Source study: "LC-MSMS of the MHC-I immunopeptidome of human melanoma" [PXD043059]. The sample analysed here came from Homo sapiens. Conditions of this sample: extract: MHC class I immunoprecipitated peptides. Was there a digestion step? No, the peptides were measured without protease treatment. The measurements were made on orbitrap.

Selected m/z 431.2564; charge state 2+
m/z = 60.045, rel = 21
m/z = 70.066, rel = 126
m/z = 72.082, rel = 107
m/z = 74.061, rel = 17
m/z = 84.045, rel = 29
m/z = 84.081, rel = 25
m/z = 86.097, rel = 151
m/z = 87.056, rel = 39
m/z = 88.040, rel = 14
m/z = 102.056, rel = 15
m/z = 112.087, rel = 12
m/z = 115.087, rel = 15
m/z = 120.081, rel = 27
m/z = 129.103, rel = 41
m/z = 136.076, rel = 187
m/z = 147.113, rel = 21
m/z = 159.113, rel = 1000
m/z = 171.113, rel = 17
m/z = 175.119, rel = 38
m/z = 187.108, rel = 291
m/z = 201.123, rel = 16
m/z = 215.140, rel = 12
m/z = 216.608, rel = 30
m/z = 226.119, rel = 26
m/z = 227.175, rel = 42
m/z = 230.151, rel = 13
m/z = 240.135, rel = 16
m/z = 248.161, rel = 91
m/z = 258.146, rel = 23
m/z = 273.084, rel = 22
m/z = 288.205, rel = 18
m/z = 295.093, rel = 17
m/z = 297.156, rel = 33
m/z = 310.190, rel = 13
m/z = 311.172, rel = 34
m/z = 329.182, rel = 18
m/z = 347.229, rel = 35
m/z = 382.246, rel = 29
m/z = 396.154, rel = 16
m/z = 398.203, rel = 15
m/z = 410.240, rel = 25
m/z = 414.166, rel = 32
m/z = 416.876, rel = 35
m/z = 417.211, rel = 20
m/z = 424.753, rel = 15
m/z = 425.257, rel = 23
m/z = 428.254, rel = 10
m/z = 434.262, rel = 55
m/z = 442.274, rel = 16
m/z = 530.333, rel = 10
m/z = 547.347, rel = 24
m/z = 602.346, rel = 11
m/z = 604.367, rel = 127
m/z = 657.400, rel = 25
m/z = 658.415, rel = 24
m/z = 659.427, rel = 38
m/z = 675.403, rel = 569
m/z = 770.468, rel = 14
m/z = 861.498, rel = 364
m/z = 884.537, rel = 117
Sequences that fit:
* SVAGLSVTK (near certain, 99%)
Modified residues: none
Elemental formula: C37H68N10O13
Error: +1.8 ppm
Cleavages seen: 7 of 8
Protein: Zinc finger protein 181 (ZNF181, Q2M3W8)
Order not shown by the fragments: S1-V2
Labelled peaks: 147.113 -> y1 +K | 248.161 -> y2 +T | 347.229 -> y3 +V | 434.262 -> y4 +S | 547.347 -> y5 +L | 604.367 -> y6 +G | 675.403 -> y7 +A | 187.108 -> b2 +SV | 258.146 -> b3 +A | 428.254 -> b5 +GL | 129.103 -> y1-H2O | 657.400 -> y7-H2O | 240.135 -> b3-H2O | 297.156 -> b4-H2O | 410.240 -> b5-H2O | 60.045 -> a1 | 159.113 -> a2 | 230.151 -> a3 | 171.113 -> int(VA) | 201.123 -> int(LS) | 329.182 -> int(AGLS) | 72.082 -> imm(V) | 74.061 -> imm(T) | 84.081 -> imm(K-NH3) | 86.097 -> imm(L/I)